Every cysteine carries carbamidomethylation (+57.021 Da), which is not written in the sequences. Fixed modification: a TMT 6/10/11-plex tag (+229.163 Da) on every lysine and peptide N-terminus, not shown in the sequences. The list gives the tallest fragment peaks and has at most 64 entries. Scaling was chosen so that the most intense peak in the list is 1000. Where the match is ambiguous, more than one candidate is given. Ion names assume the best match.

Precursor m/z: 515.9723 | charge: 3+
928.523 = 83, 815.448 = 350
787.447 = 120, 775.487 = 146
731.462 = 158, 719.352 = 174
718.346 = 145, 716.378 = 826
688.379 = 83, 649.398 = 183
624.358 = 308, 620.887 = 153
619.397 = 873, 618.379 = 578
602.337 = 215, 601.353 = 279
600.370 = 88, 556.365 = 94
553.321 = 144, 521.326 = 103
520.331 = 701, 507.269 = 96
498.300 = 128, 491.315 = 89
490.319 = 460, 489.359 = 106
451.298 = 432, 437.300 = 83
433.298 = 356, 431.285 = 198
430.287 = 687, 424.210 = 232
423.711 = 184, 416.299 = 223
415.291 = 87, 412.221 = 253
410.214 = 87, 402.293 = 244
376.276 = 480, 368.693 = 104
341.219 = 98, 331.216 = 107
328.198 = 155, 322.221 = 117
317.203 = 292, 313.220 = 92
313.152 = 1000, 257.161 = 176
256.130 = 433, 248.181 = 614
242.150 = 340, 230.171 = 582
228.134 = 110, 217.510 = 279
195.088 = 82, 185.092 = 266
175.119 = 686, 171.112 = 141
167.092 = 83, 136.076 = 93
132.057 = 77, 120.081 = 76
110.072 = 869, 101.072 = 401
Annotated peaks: 101.07 immonium Q, 230.17 whole tag, 331.22 b1, 341.22 int VLQ, 376.28 y1, 490.32 y2, 600.37 y3-H2O, 601.35 y3-NH3, 602.34 b4, 618.38 y3, 716.38 b5, 731.46 y4, 787.45 a6, 815.45 b6, 928.52 b7
ID: TPSSNVLQNK
Confidence in the match: almost certain
Mods: only the fixed ones | Intensity explained: 28% | Cleavages seen: 7 of 9 | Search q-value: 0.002 | Species: Rattus norvegicus | Observed mass: 1544.895 Da | Residues whose order the peaks leave open: P2-S4

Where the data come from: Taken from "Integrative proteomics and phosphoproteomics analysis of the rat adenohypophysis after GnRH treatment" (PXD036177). The sample analysed here came from Rattus norvegicus. The sample: material: adenohypophysis; multiplexed conditions: negative control and GnRH (gonadorelin) treated. Proteins were subjected to digestion with trypsin. Instrument and fragmentation method: Q Exactive HF, HCD.